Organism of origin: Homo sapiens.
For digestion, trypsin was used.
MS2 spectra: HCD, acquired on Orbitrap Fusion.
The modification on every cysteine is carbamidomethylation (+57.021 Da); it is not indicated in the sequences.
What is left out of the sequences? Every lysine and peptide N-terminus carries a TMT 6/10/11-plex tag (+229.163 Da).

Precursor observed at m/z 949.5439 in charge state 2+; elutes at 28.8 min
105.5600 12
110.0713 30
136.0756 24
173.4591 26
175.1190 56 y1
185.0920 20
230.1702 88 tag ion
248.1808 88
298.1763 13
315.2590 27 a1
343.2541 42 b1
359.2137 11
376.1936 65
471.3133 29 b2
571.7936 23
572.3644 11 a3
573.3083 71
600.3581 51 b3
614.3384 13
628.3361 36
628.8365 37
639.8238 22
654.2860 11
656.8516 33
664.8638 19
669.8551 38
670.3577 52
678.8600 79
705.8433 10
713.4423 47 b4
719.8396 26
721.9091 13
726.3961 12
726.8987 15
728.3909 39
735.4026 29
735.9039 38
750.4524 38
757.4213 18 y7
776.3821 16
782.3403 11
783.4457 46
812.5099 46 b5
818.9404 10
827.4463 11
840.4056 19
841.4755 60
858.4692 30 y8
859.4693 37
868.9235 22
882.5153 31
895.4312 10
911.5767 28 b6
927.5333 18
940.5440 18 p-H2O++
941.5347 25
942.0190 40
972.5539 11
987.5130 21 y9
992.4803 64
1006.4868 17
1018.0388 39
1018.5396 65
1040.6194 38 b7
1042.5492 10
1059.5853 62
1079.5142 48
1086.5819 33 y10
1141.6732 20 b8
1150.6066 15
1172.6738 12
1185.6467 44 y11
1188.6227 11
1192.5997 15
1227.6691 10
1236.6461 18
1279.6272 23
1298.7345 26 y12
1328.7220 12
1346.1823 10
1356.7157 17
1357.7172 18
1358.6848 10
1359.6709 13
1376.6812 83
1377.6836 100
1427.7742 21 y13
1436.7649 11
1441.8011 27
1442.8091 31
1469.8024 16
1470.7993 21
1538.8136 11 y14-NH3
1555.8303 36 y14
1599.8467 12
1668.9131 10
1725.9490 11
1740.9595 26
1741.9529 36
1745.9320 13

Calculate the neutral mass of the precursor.
1897.073 Da, where the mass equals 2 times (m/z − 1.00728).

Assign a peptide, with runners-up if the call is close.
IQEIVVETPTLAAER (confidence 99%)

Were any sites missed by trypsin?
No site was missed.